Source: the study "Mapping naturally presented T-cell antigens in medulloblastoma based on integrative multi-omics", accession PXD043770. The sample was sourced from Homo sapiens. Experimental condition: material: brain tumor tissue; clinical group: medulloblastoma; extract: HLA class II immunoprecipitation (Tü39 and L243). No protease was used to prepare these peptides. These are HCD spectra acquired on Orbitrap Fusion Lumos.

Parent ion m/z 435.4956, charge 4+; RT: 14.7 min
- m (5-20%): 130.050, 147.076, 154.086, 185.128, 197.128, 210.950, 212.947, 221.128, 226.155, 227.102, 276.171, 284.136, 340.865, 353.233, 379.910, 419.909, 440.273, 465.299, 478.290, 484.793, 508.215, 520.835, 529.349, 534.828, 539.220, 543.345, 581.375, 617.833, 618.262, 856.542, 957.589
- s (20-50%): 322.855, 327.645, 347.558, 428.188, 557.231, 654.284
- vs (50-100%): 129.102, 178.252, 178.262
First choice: KTFKPKKNIPEGSHQ, 0.90
Formula: C78H127N23O22; Calculated monoisotopic mass: 1737.9526 Da; Mass error: +0.4 ppm; Matched intensity: 34%; Stretches of unproven order: K1-K4, P5-I9, G12-S13
Peak labels: 130.050 -> y1-17, 147.076 -> y1, 284.136 -> y2, 327.645 -> y6(2+), 428.188 -> y4, 478.290 -> b8-17(2+), 508.215 -> int. PEGSH, 534.828 -> b9-17(2+), 539.220 -> y5-18, 543.345 -> b9(2+), 557.231 -> y5, 581.375 -> int. PKKNI, 617.833 -> y11(2+), 654.284 -> y6